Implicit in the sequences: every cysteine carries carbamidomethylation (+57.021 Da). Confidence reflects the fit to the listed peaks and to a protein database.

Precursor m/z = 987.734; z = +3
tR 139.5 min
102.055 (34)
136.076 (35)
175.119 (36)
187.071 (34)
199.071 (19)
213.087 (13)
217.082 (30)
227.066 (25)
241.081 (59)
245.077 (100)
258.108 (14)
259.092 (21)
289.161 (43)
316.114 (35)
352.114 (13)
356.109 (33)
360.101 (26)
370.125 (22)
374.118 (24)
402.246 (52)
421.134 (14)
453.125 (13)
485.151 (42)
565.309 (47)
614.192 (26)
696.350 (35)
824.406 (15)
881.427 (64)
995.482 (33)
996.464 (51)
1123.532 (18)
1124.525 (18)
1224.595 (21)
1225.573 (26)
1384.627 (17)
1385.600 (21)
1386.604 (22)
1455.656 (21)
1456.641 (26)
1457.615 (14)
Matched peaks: [(175.119, "y1 +R"), (289.161, "y2 +N"), (402.246, "y3 +L"), (565.309, "y4 +Y"), (696.350, "y5 +M"), (824.406, "y6 +Q"), (881.427, "y7 +G"), (995.482, "y8 +N"), (1123.532, "y9 +Q"), (1455.656, "y12 +ACT"), (241.081, "b2 +[Gln->pyro-Glu]-QE"), (370.125, "b3 +E"), (485.151, "b4 +D"), (614.192, "b5 +E"), (352.114, "b3-18"), (213.087, "a2"), (187.071, "internal EG"), (217.082, "internal ED-28"), (227.066, "internal ED-18"), (245.077, "internal ED"), (259.092, "internal EE"), (316.114, "internal GEE"), (356.109, "internal EED-18"), (360.101, "internal DED"), (374.118, "internal EED"), (102.055, "imm. E"), (136.076, "imm. Y")]
Best match: [Gln->pyro-Glu]-QEEDEDEGYGEEIACTQNGQMYLNR, probability 0.99
PTMs: cyclisation to pyroglutamate on the N-terminus
Monoisotopic mass: 2960.1713 Da
Cleavages seen: 14 of 24

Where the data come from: Species: Homo sapiens. Recorded for this sample: material: breast tumour tissue (FFPE) spiked with super-SILAC mix. The spectra were recorded with HCD fragmentation.